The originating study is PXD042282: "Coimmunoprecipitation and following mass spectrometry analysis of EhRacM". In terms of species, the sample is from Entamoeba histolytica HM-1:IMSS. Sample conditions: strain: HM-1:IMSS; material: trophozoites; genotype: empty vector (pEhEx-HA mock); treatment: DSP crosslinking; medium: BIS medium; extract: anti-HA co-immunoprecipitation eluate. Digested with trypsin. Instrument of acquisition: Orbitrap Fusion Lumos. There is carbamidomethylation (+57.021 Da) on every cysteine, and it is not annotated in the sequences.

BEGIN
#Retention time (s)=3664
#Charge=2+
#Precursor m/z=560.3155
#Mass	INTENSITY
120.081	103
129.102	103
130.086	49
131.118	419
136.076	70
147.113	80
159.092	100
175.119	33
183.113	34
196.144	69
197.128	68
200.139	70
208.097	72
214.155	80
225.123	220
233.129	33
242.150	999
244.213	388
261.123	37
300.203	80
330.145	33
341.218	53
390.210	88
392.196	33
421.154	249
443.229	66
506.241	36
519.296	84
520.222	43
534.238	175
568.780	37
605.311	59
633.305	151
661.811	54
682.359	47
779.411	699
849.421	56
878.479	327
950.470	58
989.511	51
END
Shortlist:
1. LQVPYCIVK [very strong, 99%]
Modified residues: only the fixed ones
Theoretical neutral mass: 1118.6158 Da
Mass error: +0.6 ppm
Share of listed intensity explained: 67%
Bond coverage: 5 of 8
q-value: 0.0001
Precursor neutral mass: 1118.616 Da
Residues whose order the peaks leave open: L1-Q2, C6-V8
Marked peaks: 129.102 y1-H2O, 130.086 y1-NH3, 136.076 imm Y, 147.113 y1, 197.128 internal VP, 214.155 a2, 225.123 b2-NH3, 233.129 internal PY-CO, 242.150 b2, 261.123 internal PY, 341.218 b3, 390.210 y6(2+), 421.154 internal PYC, 519.296 y4, 520.222 internal VPYC, 534.238 internal PYCI, 633.305 internal PYCIV, 682.359 y5, 779.411 y6, 878.479 y7, 989.511 y8-NH3